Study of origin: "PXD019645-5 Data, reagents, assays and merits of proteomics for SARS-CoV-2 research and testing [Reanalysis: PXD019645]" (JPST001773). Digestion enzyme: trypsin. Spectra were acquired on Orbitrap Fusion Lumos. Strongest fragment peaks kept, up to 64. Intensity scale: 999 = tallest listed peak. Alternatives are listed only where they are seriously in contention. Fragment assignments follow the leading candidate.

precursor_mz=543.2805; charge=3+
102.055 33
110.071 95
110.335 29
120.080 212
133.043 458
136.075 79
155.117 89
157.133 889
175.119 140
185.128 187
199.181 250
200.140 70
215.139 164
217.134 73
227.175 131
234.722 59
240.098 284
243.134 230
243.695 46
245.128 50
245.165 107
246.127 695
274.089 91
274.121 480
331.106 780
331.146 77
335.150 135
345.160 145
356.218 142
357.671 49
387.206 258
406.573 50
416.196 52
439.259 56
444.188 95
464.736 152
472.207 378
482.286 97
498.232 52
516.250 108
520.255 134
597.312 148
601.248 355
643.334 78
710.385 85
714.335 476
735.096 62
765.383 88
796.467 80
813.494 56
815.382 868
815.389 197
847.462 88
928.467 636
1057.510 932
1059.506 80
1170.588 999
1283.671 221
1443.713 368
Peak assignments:
175.119: y1 +R
335.150: y2 +C[+57.0215]
472.207: y3 +H
601.248: y4 +E
714.335: y5 +L
357.671: y5^2+
815.382: y6 +T
928.467: y7 +L
464.736: y7^2+
1057.510: y8 +E
1170.588: y9 +L
1283.671: y10 +L
1443.713: y11 +C[+57.0215]
185.128: b2 +AL
345.160: b3 +C[+57.0215]
520.255: y8-H2O^2+
157.133: a2
199.181: int. LL-CO
215.139: int. LT
227.175: int. LL
243.134: int. LE
246.127: int. LC[+57.0215]-CO
274.121: int. LC[+57.0215]
356.218: int. LLE
387.206: int. LC[+57.0215]L
516.250: int. C[+57.0215]LLE
102.055: imm E
110.071: imm H
133.043: imm C(cam)
Top hit: ALC[+57.0215]LLELTLEHC[+57.0215]R, 90% or ALC[+57.0215]LLEITLEHC[+57.0215]R, 10%
Elemental formula: C69H118N20O21S2 | Cleavages seen: 11 of 12 | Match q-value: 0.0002 | Order not fixed by the main ion series: A1-L2